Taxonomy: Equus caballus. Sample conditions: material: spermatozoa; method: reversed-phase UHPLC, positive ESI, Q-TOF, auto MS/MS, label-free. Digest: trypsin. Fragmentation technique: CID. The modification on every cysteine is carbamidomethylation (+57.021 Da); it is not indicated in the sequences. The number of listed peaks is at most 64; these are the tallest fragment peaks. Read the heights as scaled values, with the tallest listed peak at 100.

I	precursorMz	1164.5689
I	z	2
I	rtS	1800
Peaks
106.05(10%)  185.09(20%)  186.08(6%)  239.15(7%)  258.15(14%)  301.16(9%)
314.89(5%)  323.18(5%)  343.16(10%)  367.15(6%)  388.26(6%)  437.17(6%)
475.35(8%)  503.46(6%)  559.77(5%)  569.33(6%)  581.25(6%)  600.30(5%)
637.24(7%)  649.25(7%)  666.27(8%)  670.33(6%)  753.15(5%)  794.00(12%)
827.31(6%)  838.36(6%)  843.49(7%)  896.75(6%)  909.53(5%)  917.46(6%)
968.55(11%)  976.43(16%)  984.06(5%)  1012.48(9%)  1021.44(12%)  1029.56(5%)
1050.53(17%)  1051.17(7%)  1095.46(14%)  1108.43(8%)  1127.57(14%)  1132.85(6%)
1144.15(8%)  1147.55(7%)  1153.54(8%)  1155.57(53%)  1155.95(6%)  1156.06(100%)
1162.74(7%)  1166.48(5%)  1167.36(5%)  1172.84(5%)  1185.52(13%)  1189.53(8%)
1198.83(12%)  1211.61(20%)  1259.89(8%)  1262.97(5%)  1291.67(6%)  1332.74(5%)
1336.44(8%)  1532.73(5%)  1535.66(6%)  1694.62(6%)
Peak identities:
388.26 → y3
843.49 → y7
1029.56 → y8
666.27 → b6
1185.52 → b10
258.15 → y2-NH3
600.30 → y5-NH3
1532.73 → y12-NH3
649.25 → b6-NH3
1021.44 → b9-NH3
1155.57 → precursor-H2O++
1156.06 → precursor-NH3++
343.16 → internal LND
437.17 → internal PSDH
Hits:
1. QTPSDHICVFNWLLNDLQK | highly likely, 90%
Calculated monoisotopic mass: 2327.1369 Da
Precursor mass error: -5.8 ppm
Cleavages seen: 5 of 18
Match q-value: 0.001
Protein match: A-kinase anchoring protein 4 (AKAP4, F6Y5Z4)
Taxon: Equus caballus
Residues whose order the peaks leave open: Q1-H6, I7-F10, L13-D16, L17-K19